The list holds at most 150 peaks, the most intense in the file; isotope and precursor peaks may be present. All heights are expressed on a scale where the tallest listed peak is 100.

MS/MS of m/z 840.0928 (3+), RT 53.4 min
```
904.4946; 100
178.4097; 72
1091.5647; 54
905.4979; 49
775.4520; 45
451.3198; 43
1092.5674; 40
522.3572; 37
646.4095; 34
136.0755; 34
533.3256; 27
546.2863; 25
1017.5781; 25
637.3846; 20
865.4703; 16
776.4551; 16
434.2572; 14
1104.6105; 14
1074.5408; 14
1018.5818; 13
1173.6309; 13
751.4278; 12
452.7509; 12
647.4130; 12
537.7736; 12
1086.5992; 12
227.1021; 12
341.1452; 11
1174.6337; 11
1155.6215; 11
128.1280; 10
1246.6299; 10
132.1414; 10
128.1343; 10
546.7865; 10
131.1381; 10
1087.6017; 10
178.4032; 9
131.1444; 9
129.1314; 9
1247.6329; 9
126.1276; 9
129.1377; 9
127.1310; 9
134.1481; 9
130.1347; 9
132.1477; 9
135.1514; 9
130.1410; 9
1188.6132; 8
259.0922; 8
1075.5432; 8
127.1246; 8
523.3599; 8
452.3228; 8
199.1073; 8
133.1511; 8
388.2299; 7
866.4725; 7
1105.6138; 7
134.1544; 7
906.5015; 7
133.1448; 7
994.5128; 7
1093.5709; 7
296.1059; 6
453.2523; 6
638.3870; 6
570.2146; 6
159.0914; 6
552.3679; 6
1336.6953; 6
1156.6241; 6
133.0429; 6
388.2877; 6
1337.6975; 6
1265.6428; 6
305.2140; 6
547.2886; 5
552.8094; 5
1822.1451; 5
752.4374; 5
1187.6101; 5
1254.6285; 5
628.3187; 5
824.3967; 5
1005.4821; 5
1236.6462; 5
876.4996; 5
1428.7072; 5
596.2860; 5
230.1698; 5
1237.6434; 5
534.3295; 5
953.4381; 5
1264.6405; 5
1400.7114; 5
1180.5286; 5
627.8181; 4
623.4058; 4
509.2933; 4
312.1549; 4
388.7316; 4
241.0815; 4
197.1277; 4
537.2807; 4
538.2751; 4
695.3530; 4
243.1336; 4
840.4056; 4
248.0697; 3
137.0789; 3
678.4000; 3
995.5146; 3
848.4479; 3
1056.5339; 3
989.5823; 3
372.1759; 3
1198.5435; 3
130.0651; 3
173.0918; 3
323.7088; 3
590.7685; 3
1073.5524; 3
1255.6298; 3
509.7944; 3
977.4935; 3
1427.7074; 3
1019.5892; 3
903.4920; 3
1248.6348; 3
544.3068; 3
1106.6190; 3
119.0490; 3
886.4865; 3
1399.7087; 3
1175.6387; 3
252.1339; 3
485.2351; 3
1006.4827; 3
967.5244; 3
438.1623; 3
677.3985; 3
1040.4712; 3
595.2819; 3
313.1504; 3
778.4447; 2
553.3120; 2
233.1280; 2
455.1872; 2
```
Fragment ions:
m/z 451.32: y1 +K(tmtpro)
m/z 522.36: y2 +A
m/z 637.38: y3 +D
m/z 751.43: y4 +N
m/z 865.47: y5 +N
m/z 994.51: y6 +E
m/z 1091.56: y7 +P
m/z 546.29: y7++
m/z 1254.63: y8 +Y
m/z 627.82: y8++
m/z 434.26: b1 +(tmtpro)-E
m/z 533.33: b2 +V
m/z 646.41: b3 +L
m/z 775.45: b4 +E
m/z 904.49: b5 +E
m/z 1017.58: b6 +I
m/z 1104.61: b7 +S
m/z 1264.64: b8 +C(cam)
m/z 1427.71: b9 +Y
m/z 848.45: y5-NH3
m/z 977.49: y6-NH3
m/z 1073.55: y7-H2O
m/z 1074.54: y7-NH3
m/z 537.28: y7-H2O++
m/z 537.77: y7-NH3++
m/z 886.49: b5-H2O
m/z 1086.60: b7-H2O
m/z 1246.63: b8-H2O
m/z 876.50: a5
m/z 989.58: a6
m/z 1236.65: a8
m/z 1399.71: a9
m/z 199.11: PE-CO internal
m/z 227.10: PE internal
m/z 241.08: EE-H2O internal
m/z 243.13: LE internal
m/z 248.07: SC(cam) internal
m/z 259.09: EE internal
m/z 341.15: PEN internal
m/z 372.18: LEE internal
m/z 455.19: PENN internal
m/z 570.21: PENND internal
m/z 133.04: imm. C(cam)
m/z 136.08: imm. Y
m/z 305.21: whole tag
m/z 126.13: tag reporter
m/z 127.12: tag reporter
m/z 127.13: tag reporter
m/z 128.13: tag reporter
m/z 128.13: tag reporter
m/z 129.13: tag reporter
m/z 129.14: tag reporter
m/z 130.13: tag reporter
m/z 130.14: tag reporter
m/z 131.14: tag reporter
m/z 131.14: tag reporter
m/z 132.14: tag reporter
m/z 132.15: tag reporter
m/z 133.14: tag reporter
m/z 133.15: tag reporter
m/z 134.15: tag reporter
m/z 134.15: tag reporter
m/z 135.15: tag reporter
m/z 137.08: imm. Y isotope
m/z 452.32: y1 isotope
m/z 523.36: y2 isotope
m/z 534.33: b2 isotope
m/z 538.28: y7-NH3++ isotope
m/z 546.79: y7++ isotope
m/z 547.29: y7++ 2nd isotope
m/z 628.32: y8++ isotope
m/z 638.39: y3 isotope
m/z 647.41: b3 isotope
m/z 752.44: y4 isotope
m/z 776.46: b4 isotope
m/z 866.47: y5 isotope
m/z 905.50: b5 isotope
m/z 906.50: b5 2nd isotope
m/z 995.51: y6 isotope
m/z 1018.58: b6 isotope
m/z 1019.59: b6 2nd isotope
m/z 1075.54: y7-NH3 isotope
m/z 1087.60: b7-H2O isotope
m/z 1092.57: y7 isotope
m/z 1093.57: y7 2nd isotope
m/z 1105.61: b7 isotope
m/z 1106.62: b7 2nd isotope
m/z 1237.64: a8 isotope
m/z 1247.63: b8-H2O isotope
m/z 1248.63: b8-H2O 2nd isotope
m/z 1255.63: y8 isotope
m/z 1265.64: b8 isotope
m/z 1428.71: b9 isotope
Candidate peptides: {"(tmtpro)-EVLEEISC(cam)YPENNDAK(tmtpro)": 0.99}
Theoretical neutral mass: 2517.2554 Da
Error: +0.5 ppm
Share of listed intensity explained: 77%
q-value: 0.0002
Taxon: Homo sapiens
Measured neutral mass: 2517.257 Da
Order taken from the database: none

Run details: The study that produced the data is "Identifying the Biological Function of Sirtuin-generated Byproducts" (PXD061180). Taxonomy: Homo sapiens. Recorded for this sample: strain: HCT116; material: cell lysate; extract: soluble fraction after 48-58 °C heat gradient; multiplexed treatments: water control, O-acetyl-ADP-ribose, ADP-ribose, nicotinamide, NAD, AMP (1 mM each). Enzymatic digestion was performed using trypsin. Instrument = Orbitrap Fusion Lumos; fragmentation = HCD.